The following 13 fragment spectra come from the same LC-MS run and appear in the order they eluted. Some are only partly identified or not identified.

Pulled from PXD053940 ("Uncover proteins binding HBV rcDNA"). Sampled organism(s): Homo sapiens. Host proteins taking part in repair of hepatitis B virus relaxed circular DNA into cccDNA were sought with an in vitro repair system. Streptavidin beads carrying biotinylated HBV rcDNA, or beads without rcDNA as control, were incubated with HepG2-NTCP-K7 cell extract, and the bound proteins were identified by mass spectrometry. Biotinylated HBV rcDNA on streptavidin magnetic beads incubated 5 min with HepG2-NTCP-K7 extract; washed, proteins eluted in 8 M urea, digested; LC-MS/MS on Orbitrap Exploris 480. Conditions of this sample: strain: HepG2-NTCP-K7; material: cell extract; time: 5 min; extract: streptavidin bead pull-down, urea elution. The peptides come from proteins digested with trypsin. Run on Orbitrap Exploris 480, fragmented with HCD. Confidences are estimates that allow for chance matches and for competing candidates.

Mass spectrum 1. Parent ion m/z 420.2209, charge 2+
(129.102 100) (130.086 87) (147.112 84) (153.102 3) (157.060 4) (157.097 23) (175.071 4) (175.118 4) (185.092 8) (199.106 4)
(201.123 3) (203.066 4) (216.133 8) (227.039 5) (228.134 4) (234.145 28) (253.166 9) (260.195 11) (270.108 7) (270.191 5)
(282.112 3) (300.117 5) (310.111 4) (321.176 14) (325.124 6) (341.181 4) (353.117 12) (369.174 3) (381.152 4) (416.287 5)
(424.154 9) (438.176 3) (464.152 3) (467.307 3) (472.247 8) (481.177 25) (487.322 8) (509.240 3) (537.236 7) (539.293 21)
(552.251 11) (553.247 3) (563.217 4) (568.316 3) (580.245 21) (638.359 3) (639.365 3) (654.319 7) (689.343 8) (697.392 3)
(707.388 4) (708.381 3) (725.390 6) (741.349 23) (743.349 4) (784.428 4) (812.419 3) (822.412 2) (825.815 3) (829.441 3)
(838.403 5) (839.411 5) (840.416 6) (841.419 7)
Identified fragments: 129.102 = y1-H2O, 130.086 = y1-NH3, 147.112 = y1, 228.134 = AGV internal, 260.195 = y2, 325.124 = a3, 353.117 = b3, 381.152 = DHAG internal, 416.287 = y4, 424.154 = b4, 481.177 = b5, 487.322 = y5, 552.251 = a6, 580.245 = b6
Interpretation: [+43.0058]-GDHAGVLK
Estimated confidence: 85%
Calculated mass: 838.4297 Da; Residues whose order the peaks leave open: G1-H3

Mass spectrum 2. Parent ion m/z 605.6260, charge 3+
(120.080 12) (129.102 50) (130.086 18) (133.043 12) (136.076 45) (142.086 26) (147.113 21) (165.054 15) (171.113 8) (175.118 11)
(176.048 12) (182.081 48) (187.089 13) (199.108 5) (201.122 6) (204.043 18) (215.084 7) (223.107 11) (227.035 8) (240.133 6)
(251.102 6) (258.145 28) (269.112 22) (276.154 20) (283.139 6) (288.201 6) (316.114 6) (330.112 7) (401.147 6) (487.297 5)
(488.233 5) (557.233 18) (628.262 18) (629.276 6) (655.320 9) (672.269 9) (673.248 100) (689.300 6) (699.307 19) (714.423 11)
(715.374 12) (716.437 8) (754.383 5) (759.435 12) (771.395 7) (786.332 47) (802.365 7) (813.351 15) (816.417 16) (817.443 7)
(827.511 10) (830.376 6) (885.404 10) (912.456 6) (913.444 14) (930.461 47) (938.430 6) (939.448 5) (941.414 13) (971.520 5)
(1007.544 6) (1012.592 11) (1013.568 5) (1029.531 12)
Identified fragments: 129.102 = y1-H2O, 130.086 = y1-NH3, 147.113 = y1, 187.089 = y3-H2O++, 258.145 = y2-H2O, 276.154 = y2, 316.114 = AED internal, 488.233 = y4, 673.248 = b6, 715.374 = y6, 786.332 = b7, 816.417 = y7, 885.404 = b8, 912.456 = y8-H2O, 913.444 = y8-NH3, 930.461 = y8, 1029.531 = y9
Interpretation: M[+15.9949]LD[-18.0106]AEDIVNTARPDEK
Estimated confidence: 35%
Alternatives: M[+15.9949]LDAED[-18.0106]IVNTARPDEK [30%]; M[+15.9949]LDAE[-18.0106]DIVNTARPDEK [20%]
Same sequence; the site is what is uncertain.

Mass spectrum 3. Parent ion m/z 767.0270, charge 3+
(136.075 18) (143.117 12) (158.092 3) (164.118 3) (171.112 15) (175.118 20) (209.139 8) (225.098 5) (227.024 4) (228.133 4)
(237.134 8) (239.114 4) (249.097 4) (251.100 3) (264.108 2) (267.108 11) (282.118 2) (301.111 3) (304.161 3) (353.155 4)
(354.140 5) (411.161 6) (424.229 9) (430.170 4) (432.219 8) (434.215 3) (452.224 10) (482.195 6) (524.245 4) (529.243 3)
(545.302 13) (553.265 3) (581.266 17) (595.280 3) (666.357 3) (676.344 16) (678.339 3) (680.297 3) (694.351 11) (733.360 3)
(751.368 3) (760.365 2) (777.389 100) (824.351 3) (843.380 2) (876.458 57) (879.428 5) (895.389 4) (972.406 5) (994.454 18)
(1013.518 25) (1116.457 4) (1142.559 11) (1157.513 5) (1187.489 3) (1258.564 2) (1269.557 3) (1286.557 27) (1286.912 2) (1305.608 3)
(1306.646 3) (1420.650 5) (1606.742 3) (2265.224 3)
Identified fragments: 136.075 = Y immonium, 143.117 = a2, 158.092 = y1-NH3, 171.112 = b2, 175.118 = y1, 209.139 = HV-CO internal, 225.098 = SH internal, 228.133 = b3, 237.134 = HV internal, 239.114 = HE-CO internal, 249.097 = HE-H2O internal, 264.108 = GSH-H2O internal, 267.108 = HE internal, 282.118 = GSH internal, 301.111 = GQD internal, 304.161 = y2, 353.155 = AGSH internal, 354.140 = SHE internal, 411.161 = GSHE internal, 424.229 = a5, 430.170 = YEH internal, 432.219 = y3, 434.215 = b5-H2O, 452.224 = b5, 529.243 = YEHV internal, 545.302 = y4, 581.266 = b6, 666.357 = a7, 676.344 = y5, 694.351 = b7, 733.360 = b8-H2O, 751.368 = b8, 760.365 = y6-NH3, 777.389 = y6, 876.458 = y7, 879.428 = b9, 994.454 = b10, 1013.518 = y8, 1142.559 = y9, 1157.513 = b11, 1258.564 = a12, 1286.557 = b12, 1420.650 = y11
Interpretation: VAGSHELGQDYEHVTMLQER
Estimated confidence: 99%
Calculated mass: 2298.0699 Da; Residues whose order the peaks leave open: V1-A2, S4-H5

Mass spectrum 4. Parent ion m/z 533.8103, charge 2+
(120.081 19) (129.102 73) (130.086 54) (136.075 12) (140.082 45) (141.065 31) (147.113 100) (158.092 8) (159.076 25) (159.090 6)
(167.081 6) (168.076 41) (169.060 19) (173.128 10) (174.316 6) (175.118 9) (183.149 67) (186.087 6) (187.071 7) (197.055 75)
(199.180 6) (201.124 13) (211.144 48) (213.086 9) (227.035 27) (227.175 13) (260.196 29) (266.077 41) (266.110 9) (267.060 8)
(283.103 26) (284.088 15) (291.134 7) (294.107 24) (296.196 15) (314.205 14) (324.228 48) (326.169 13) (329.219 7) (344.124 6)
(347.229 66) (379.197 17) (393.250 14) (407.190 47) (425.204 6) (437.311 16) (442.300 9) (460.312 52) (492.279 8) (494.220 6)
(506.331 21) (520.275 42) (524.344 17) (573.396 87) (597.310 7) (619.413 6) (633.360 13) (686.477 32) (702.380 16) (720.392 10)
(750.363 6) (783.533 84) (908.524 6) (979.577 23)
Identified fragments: 129.102 = y1-H2O, 130.086 = y1-NH3, 141.065 = a2, 147.113 = y1, 159.076 = AD-CO internal, 169.060 = b2, 173.128 = IS-CO internal, 183.149 = PI-CO internal, 187.071 = AD internal, 199.180 = IL-CO internal, 201.124 = IS internal, 211.144 = PI internal, 213.086 = DP internal, 227.175 = IL internal, 260.196 = y2, 266.077 = b3-H2O, 267.060 = b3-NH3, 284.088 = b3, 296.196 = LIS-H2O internal, 314.205 = LIS internal, 324.228 = PIL internal, 326.169 = DPI internal, 329.219 = y3-H2O, 347.229 = y3, 437.311 = PILI internal, 442.300 = y4-H2O, 460.312 = y4, 494.220 = b5, 524.344 = PILIS internal, 573.396 = y5, 686.477 = y6, 702.380 = b7-H2O, 720.392 = b7, 783.533 = y7
Interpretation: N[-17.0265]ADPILISLK
Estimated confidence: 70%

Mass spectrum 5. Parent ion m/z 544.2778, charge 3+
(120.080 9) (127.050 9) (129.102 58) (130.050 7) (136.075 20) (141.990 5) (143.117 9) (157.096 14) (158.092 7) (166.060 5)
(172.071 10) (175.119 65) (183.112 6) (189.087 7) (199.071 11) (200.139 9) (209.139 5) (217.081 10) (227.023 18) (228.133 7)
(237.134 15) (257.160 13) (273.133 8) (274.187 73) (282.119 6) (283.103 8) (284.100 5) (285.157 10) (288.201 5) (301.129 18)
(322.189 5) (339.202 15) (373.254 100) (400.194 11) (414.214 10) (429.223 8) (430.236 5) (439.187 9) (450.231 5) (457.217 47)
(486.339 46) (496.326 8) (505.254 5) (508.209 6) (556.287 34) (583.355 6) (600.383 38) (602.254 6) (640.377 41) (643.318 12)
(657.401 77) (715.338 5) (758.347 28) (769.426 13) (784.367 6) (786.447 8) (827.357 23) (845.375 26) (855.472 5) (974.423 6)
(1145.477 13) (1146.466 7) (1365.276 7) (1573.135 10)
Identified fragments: 129.102 = a1, 136.075 = Y immonium, 157.096 = b1, 158.092 = y1-NH3, 172.071 = GN internal, 175.119 = y1, 189.087 = SE-CO internal, 199.071 = SE-H2O internal, 200.139 = NL-CO internal, 209.139 = HV-CO internal, 217.081 = SE internal, 228.133 = NL internal, 237.134 = HV internal, 257.160 = y2-NH3, 273.133 = YH-CO internal, 274.187 = y2, 285.157 = GNL internal, 301.129 = YH internal, 373.254 = y3, 400.194 = YHV internal, 429.223 = a3, 457.217 = b3, 486.339 = y4, 556.287 = b4, 583.355 = y5-NH3, 600.383 = y5, 640.377 = y6-NH3, 643.318 = b5, 657.401 = y6, 758.347 = b6, 769.426 = y7-NH3, 786.447 = y7, 827.357 = b7-H2O, 845.375 = b7, 855.472 = y8-H2O, 974.423 = b8, 1145.477 = b10
Interpretation: [+43.0058]-LYHVSDSEGNLVVR
Estimated confidence: 90%
Calculated mass: 1629.8111 Da; Residues whose order the peaks leave open: Y2-H3

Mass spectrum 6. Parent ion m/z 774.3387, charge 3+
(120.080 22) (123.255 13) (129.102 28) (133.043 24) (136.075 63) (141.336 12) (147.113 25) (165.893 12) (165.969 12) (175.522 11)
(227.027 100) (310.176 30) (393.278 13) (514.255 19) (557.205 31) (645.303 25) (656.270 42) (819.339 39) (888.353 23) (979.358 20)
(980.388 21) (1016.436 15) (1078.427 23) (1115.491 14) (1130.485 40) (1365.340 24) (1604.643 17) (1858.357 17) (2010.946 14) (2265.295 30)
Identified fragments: 120.080 = F immonium, 129.102 = y1-H2O, 133.043 = C(cam) immonium, 136.075 = Y immonium, 147.113 = y1, 310.176 = y2, 514.255 = y4, 557.205 = b4, 645.303 = y5, 656.270 = b5, 819.339 = b6, 979.358 = b7, 1016.436 = y8, 1078.427 = b8, 1130.485 = y9
Interpretation: SW[+31.9898]HNVYC[+57.0215]VINNQEMGFYK
Estimated confidence: 85%
Calculated mass: 2320.0041 Da; Residues whose order the peaks leave open: S1-N4, N11-E13, G15-F16

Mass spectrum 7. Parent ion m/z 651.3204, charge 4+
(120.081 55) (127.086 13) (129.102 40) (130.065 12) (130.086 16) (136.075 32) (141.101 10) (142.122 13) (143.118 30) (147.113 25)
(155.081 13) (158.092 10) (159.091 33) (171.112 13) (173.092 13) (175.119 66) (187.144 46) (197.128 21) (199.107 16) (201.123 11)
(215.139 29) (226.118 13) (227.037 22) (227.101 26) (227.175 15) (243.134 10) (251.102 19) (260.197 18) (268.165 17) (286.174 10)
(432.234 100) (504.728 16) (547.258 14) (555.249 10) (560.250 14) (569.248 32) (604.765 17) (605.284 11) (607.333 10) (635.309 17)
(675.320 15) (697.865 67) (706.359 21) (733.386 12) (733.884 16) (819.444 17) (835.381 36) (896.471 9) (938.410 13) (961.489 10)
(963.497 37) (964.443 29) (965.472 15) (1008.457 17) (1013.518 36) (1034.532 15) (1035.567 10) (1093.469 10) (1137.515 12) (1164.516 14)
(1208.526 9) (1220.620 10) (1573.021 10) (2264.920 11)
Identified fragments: 127.086 = PG-CO internal, 155.081 = PG internal, 158.092 = y1-NH3, 159.091 = W immonium, 173.092 = TA internal, 175.119 = y1, 187.144 = a2, 197.128 = b2-H2O, 215.139 = b2, 226.118 = PQ internal, 227.175 = II internal, 268.165 = b3-H2O, 286.174 = b3, 432.234 = y3, 547.258 = y4, 607.333 = PGARPQ internal, 675.320 = y5, 697.865 = y12++, 733.386 = y13++, 733.884 = y13++ iso1, 835.381 = b16-NH3++, 1008.457 = b9, 1013.518 = y8, 1208.526 = b11
Interpretation: LTAIIEEAEEAPGARPQLQDAWR with a calcium ion in place of two protons (+37.947 Da) (unlocalised)
Estimated confidence: 40%

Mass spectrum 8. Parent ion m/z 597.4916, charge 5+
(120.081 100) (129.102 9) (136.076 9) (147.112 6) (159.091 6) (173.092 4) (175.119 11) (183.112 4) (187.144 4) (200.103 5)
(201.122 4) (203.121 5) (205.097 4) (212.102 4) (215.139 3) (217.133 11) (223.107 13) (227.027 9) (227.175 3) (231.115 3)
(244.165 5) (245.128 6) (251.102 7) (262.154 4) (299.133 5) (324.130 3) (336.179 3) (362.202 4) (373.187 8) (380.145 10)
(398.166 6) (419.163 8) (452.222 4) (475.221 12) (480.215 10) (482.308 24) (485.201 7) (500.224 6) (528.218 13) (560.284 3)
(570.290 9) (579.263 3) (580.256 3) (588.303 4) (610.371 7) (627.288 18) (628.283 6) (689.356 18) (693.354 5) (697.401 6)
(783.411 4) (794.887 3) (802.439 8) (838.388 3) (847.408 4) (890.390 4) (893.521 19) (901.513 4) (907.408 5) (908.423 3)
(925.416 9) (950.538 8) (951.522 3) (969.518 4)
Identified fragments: 120.081 = F immonium, 173.092 = TA internal, 175.119 = y1, 183.112 = VT-H2O internal, 201.122 = VT internal, 205.097 = b2, 212.102 = PN internal, 217.133 = PF-CO internal, 245.128 = PF internal, 299.133 = PNS internal, 324.130 = GEH internal, 373.187 = PFQ internal, 482.308 = y4, 500.224 = a5, 528.218 = b5, 579.263 = y10-NH3++, 610.371 = y5, 627.288 = b6, 838.388 = b8, 893.521 = y8, 907.408 = b9-H2O, 925.416 = b9
Interpretation: FGGEHVPNSPFQVTALAGDQPSVQPPLR, carrying a calcium ion in place of two protons (+37.947 Da) at an undetermined site
Estimated confidence: 40%

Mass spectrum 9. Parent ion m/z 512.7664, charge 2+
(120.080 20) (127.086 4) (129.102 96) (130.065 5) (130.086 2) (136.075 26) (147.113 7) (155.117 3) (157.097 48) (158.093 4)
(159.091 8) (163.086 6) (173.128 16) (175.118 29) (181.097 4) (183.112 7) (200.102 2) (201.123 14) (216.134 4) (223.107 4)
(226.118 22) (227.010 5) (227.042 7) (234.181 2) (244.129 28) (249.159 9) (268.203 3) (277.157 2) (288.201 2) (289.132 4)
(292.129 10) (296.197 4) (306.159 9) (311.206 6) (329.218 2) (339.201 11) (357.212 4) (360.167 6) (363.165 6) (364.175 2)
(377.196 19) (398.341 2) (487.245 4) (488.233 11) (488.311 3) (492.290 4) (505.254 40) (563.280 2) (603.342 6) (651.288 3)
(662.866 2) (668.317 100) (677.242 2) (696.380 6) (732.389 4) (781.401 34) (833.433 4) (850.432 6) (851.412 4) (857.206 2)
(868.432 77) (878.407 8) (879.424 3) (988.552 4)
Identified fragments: 129.102 = a1, 136.075 = Y immonium, 157.097 = b1, 158.093 = y1-NH3, 173.128 = SL-CO internal, 175.118 = y1, 183.112 = SL-H2O internal, 200.102 = QA internal, 201.123 = SL internal, 216.134 = a2, 226.118 = b2-H2O, 244.129 = b2, 289.132 = y2-NH3, 292.129 = YQ internal, 306.159 = y2, 329.218 = a3, 339.201 = b3-H2O, 357.212 = b3, 360.167 = y3-NH3, 363.165 = YQA internal, 377.196 = y3, 487.245 = y4-H2O, 488.233 = y4-NH3, 505.254 = y4, 651.288 = y5-NH3, 668.317 = y5, 781.401 = y6, 851.412 = y7-NH3, 868.432 = y7
Interpretation: [+43.0058]-LSLYQAMR
Estimated confidence: 90%
Calculated mass: 1023.5172 Da; Residues whose order the peaks leave open: none

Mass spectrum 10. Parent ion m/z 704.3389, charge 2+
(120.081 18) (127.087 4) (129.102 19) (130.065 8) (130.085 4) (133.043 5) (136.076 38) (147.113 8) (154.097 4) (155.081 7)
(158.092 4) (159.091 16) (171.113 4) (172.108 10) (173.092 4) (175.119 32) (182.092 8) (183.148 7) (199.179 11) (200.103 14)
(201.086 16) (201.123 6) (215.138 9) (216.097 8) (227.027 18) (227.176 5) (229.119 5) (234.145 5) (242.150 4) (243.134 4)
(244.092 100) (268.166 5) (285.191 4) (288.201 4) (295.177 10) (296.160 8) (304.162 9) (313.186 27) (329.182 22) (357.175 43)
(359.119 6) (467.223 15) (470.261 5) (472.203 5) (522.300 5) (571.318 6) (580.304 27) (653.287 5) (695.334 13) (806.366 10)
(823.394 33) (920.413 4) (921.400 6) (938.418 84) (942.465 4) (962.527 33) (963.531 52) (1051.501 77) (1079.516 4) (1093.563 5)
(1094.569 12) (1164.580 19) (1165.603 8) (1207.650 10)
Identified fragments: 136.076 = Y immonium, 158.092 = y1-NH3, 175.119 = y1, 199.179 = II-CO internal, 201.123 = ID-CO internal, 215.138 = EI-CO internal, 216.097 = a2, 227.176 = II internal, 229.119 = ID internal, 243.134 = EI internal, 244.092 = b2, 304.162 = y2, 329.182 = a3, 357.175 = b3, 359.119 = DQD internal, 467.223 = y3, 470.261 = b4, 472.203 = IDQD internal, 580.304 = y4, 695.334 = y5, 806.366 = y6-NH3, 823.394 = y6, 920.413 = y7-H2O, 921.400 = y7-NH3, 938.418 = y7, 1051.501 = y8, 1164.580 = y9
Interpretation: [+43.0058]-AEIIDQDLYER
Estimated confidence: 85%
Calculated mass: 1406.6678 Da; Residues whose order the peaks leave open: A1-E2

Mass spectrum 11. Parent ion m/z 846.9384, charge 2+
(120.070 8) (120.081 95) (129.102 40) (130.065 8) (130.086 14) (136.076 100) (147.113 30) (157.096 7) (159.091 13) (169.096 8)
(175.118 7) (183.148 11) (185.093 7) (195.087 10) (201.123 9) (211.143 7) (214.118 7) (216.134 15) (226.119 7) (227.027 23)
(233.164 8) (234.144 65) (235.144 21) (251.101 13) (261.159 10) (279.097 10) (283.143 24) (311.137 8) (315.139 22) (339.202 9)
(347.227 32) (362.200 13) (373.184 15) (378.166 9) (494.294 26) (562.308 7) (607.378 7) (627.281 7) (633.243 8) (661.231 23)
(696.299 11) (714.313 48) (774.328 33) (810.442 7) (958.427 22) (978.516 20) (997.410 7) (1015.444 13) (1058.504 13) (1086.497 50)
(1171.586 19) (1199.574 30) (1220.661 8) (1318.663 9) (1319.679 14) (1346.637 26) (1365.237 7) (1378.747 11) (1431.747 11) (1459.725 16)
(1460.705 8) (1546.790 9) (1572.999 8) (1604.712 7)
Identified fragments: 120.081 = F immonium, 129.102 = y1-H2O, 130.086 = y1-NH3, 147.113 = y1, 157.096 = SP-CO internal, 169.096 = PA internal, 185.093 = SP internal, 201.123 = LS internal, 216.134 = y2-H2O, 233.164 = LF-CO internal, 234.144 = y2, 261.159 = LF internal, 315.139 = b2, 347.227 = y3, 373.184 = PFQ internal, 494.294 = y4, 562.308 = y10++, 607.378 = y5, 627.281 = b6, 696.299 = b7-H2O, 714.313 = b7, 958.427 = b9, 1086.497 = b10, 1171.586 = a11, 1199.574 = b11, 1346.637 = b12, 1459.725 = b13
Interpretation: [+43.0058]-DRPASGSPFQLFLSK
Estimated confidence: 55%

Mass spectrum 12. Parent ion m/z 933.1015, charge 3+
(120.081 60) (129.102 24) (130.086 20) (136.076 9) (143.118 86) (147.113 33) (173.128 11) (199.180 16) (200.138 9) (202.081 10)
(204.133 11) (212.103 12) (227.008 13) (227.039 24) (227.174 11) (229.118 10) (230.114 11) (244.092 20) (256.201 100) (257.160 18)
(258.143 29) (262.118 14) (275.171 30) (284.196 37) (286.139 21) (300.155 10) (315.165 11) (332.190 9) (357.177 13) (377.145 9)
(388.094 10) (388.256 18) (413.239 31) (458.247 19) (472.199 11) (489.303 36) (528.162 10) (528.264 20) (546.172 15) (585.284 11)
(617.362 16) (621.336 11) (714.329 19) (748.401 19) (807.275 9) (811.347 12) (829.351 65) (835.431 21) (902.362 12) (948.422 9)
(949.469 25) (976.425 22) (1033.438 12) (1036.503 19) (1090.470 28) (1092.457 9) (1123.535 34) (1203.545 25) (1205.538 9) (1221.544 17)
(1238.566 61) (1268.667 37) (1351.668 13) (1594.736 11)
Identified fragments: 120.081 = F immonium, 129.102 = y1-H2O, 130.086 = y1-NH3, 143.118 = a1, 147.113 = y1, 202.081 = SN internal, 212.103 = QT-H2O internal, 229.118 = LD internal, 230.114 = QT internal, 244.092 = GDA internal, 256.201 = a2, 257.160 = y2-H2O, 258.143 = y2-NH3, 262.118 = FN internal, 275.171 = y2, 284.196 = b2, 286.139 = LGD internal, 300.155 = DAL internal, 357.177 = LGDA internal, 377.145 = DFN internal, 388.256 = y3, 413.239 = b3, 489.303 = y4, 528.264 = b4, 585.284 = b5, 617.362 = y5, 714.329 = b6, 748.401 = y6, 811.347 = b7-H2O, 829.351 = b7, 835.431 = y7, 949.469 = y8, 976.425 = b8, 1036.503 = y9, 1090.470 = b9, 1123.535 = y10, 1203.545 = b10, 1221.544 = y11-NH3, 1238.566 = y11, 1594.736 = y15
Interpretation: [+57.0215]-LLEDGEDFNLGDALDSSNSMQTIQK
Estimated confidence: 70%

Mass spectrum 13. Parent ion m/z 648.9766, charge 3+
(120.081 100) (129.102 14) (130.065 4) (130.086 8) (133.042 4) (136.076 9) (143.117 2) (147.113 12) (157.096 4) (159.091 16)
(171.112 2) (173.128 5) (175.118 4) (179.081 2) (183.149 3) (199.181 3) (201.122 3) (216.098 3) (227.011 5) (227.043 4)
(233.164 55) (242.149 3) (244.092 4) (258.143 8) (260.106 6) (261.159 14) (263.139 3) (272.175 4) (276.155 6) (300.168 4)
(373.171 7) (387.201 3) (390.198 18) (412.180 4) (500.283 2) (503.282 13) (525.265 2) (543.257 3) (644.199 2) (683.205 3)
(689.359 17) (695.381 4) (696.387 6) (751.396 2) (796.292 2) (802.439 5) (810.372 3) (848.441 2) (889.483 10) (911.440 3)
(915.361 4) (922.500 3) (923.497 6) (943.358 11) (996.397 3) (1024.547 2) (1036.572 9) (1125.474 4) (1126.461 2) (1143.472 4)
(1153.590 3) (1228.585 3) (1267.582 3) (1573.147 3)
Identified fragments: 120.081 = F immonium, 129.102 = y1-H2O, 130.086 = y1-NH3, 133.042 = C(cam) immonium, 147.113 = y1, 159.091 = W immonium, 173.128 = LS-CO internal, 201.122 = LS internal, 216.098 = QD-CO internal, 233.164 = a2, 242.149 = LQ internal, 244.092 = QD internal, 258.143 = y2-H2O, 261.159 = b2, 272.175 = LW-CO internal, 276.155 = y2, 300.168 = LW internal, 373.171 = y3-NH3, 387.201 = SLW internal, 390.198 = y3, 500.283 = LSLW internal, 503.282 = y4, 543.257 = WINE internal, 689.359 = y5, 802.439 = y6, 889.483 = y7, 915.361 = a7, 943.358 = b7, 1125.474 = b9-H2O, 1143.472 = b9, 1153.590 = y9
Interpretation: FLQDC[+57.0215]QELSLWINEK + a sodium ion in place of a proton (+21.982 Da) (site open)
Estimated confidence: 90%